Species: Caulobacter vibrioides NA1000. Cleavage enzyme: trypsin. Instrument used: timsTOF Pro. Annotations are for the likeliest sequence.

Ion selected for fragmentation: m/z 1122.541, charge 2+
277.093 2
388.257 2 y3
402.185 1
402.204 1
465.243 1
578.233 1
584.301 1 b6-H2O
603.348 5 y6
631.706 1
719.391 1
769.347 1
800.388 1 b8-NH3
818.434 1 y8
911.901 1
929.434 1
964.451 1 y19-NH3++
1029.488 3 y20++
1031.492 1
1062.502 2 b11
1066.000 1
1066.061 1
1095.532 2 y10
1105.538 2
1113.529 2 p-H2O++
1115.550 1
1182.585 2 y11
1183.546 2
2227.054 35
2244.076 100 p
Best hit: VSLNSTNTSSASNYTNGGTIQK, highly likely
PTMs: none
Chemical formula: C91H150N28O38
Calculated mass: 2243.0666 Da
Cleavages seen: 6 of 21
Protein match: TadG/vWA-family protein CpaL (cpaL, A0A0H3C404)
Location: 288-309
Species: Caulobacter vibrioides
Neutral mass: 2243.067 Da
Order taken from the database: V1-S2, L3-A11, N13-Y14, T15-N16, G17-T19, I20-K22